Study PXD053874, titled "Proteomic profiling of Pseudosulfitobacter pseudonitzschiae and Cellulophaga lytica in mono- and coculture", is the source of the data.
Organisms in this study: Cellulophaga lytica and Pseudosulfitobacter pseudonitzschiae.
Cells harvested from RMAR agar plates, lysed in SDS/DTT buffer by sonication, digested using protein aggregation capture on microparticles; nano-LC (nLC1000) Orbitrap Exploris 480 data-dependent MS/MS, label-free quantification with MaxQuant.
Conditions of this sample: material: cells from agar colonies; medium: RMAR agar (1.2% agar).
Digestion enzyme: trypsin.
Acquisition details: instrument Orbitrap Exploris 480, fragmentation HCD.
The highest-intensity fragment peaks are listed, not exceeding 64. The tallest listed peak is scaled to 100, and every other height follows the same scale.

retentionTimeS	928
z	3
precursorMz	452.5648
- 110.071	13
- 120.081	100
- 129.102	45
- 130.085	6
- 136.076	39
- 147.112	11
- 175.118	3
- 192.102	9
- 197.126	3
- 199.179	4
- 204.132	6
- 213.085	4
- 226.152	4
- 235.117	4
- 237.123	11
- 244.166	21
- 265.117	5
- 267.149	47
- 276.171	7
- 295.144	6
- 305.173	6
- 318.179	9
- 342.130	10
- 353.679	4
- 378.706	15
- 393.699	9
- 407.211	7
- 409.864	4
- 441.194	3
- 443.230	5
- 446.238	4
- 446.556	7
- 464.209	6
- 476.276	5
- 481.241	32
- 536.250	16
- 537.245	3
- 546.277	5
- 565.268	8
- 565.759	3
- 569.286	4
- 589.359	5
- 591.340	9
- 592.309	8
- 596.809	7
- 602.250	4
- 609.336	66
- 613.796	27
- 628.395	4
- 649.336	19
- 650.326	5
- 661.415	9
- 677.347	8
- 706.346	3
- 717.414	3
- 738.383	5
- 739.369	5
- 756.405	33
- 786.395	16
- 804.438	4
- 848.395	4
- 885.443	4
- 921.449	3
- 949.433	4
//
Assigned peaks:
  175.118 y1
  276.171 y2
  407.211 y3
  536.250 y4
  649.336 y5
  786.395 y6
  393.699 y6++
  443.230 y7++
  565.268 y9++
  613.796 y10++
  226.152 b2
  569.286 b5
  706.346 b6
  353.679 b6++
  446.556 precursor-NH3+++
  110.071 imm H
Putative IDs:
- KPDEVHLEMTR at M+1 - 0.90
- YTAEHYPHIPK - 0.05
PTMs: none
Monoisotopic mass: 1353.6711 Da
Matched intensity: 20%
Bonds covered: 9 of 10
Precursor neutral mass: 1354.673 Da (M+1 peak)
Order taken from the database: D3-E4
Probable second peptide in the scan: FFKYNGK, 2+, precursor 452.24. Ions: y1 147.112, y2 204.132, b2 295.144, y3 318.179, y4 481.241, y5 609.336, y6 756.405